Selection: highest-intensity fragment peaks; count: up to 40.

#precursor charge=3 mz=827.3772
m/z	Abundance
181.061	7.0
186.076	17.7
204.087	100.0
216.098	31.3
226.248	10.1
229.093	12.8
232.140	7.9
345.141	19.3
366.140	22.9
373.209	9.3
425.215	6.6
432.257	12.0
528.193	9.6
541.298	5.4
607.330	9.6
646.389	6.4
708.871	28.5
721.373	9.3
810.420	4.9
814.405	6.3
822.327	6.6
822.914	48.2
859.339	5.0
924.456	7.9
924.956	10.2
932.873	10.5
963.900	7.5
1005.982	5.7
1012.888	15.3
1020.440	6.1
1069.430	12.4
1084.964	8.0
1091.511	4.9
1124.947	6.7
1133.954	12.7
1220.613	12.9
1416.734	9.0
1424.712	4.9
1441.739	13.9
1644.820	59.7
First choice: NNPVGEN(HexNAc2Hex3Fuc1)ATLSLGR
Estimated probability: 0.90
PTMs: an N-glycan of composition HexNAc2Hex3Fuc1 on N7; Precursor error: +1.0 ppm
Fragment ions:
ion	m/z
oxonium HexNAc	204.087
Y1+	1644.820
Y1++	822.914
oxonium HexHexNAc	366.140
oxonium HexNAc-H2O	186.076
Y0+	1441.739
b2+	229.093
y4+	432.257
Y2++ 13C	924.956
y12++	607.330
oxonium Hex2HexNAc	528.193
internal ATLS	373.209
Y0++	721.373
Y2++	924.456
y2+	232.140
b4+	425.215
y6+	646.389

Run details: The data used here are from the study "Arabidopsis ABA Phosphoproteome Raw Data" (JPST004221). Sampled organism(s): Arabidopsis thaliana. Conditions of this sample: strain: Col-0; genotype: wild type; material: shoot; treatment: abscisic acid (ABA); dose: 50 µM; time: 90 min; extract: phosphopeptide enrichment (HAMMOC). Digestion was done with trypsin. The instrument was Q Exactive, and the fragmentation method was HCD.